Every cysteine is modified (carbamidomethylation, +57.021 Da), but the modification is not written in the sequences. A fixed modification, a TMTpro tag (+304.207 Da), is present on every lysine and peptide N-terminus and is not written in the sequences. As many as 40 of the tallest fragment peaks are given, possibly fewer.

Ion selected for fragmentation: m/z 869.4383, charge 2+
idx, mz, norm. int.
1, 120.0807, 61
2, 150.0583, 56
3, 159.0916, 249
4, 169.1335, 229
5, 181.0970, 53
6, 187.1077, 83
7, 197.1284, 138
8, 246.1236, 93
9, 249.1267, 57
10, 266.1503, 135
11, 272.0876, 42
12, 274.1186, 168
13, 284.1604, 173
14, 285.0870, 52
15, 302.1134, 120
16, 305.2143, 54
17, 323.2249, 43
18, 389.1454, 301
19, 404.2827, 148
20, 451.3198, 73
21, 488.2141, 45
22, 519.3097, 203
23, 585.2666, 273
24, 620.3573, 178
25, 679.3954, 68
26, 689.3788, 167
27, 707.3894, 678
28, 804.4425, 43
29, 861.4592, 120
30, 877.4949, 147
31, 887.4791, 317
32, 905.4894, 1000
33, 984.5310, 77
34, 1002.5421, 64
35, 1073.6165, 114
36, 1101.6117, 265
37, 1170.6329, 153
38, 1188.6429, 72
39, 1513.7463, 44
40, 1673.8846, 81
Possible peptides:
1. VDTSPTPVSWDVM (secure, 99%)
Modifications: only the fixed ones; Formula: C71[13C]7H121N15[15N]2O25S; Theoretical neutral mass: 1736.8616 Da; Backbone bonds with an ion: 11 of 12; Precursor neutral mass: 1736.862 Da; Peptide ends: one end was not made by the enzyme
Annotated peaks:
150.0583 y1
159.0916 imm W
169.1335 internal PV-CO
187.1077 internal VS
197.1284 internal PV
246.1236 internal SW-CO
249.1267 y2
266.1503 internal PVS-H2O
274.1186 internal SW
284.1604 internal PVS
302.1134 internal WD
305.2143 cleaved tag
389.1454 internal SWD
404.2827 b1
488.2141 internal VSWD
519.3097 b2
585.2666 internal PVSWD
620.3573 b3
679.3954 a4
689.3788 b4-H2O
707.3894 b4
804.4425 b5
877.4949 a6
887.4791 b6-H2O
905.4894 b6
984.5310 b7-H2O
1002.5421 b7
1073.6165 a8
1101.6117 b8
1170.6329 b9-H2O
1188.6429 b9

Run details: In terms of species, the sample is from Rattus norvegicus. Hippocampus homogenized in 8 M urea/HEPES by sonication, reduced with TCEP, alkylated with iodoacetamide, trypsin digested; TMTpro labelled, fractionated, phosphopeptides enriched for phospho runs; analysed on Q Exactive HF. The protease used was trypsin. Instrument: Q Exactive HF.